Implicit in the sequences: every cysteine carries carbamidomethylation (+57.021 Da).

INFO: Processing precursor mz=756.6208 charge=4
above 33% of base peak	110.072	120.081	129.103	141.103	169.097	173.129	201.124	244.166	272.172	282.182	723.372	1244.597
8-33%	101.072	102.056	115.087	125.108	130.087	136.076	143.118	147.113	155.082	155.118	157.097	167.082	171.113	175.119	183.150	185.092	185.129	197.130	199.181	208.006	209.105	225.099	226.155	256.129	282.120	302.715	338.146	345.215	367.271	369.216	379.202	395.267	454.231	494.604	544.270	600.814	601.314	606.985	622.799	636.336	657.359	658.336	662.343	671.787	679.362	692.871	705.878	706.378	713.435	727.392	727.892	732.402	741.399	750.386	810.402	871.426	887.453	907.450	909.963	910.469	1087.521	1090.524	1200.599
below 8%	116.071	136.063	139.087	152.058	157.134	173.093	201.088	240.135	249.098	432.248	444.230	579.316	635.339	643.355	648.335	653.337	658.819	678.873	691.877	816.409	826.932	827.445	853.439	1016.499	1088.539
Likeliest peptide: LSPALIAEHGKDIQHAPGS[Phospho]NPSSGFSTPK (highly likely, 90%)
Modifications: phosphorylation on S19
Molecular formula: C129H204N37O45P
Calculated mass: 3022.4550 Da
Mass error: -0.3 ppm
Intensity explained: 47%
Bonds covered: 12 of 28
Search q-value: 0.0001
Protein match: Aha1 domain-containing protein (NCU04087, Q7RWM2)
Taxon: Neurospora crassa
Measured neutral mass: 3022.454 Da
Stretches of unproven order: L1-S2, P3-A4, L5-A16, P17-N20
Interpreted peaks:
147.113,y1+
244.166,y2+
345.215,y3+
432.248,y4+
579.316,y5+
636.336,y6+
723.372,y7+
810.402,y8+
907.450,y9+
454.231,y9++
671.787,y13++
201.124,b2+
369.216,b4+
129.103,y1-H2O+
130.087,y1-NH3+
226.155,y2-H2O+
1090.524,y11-H3PO4+
1244.597,y13-H3PO4+
622.799,y13-H3PO4++
173.129,a2+
256.129,internal SPA
282.182,internal PAL
338.146,internal AEH
395.267,internal PALI
101.072,imm Q
102.056,imm E
110.072,imm H
120.081,imm F

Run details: Material from Neurospora crassa was analysed. The proteins underwent trypsin digestion. The peptides were measured on Q Exactive.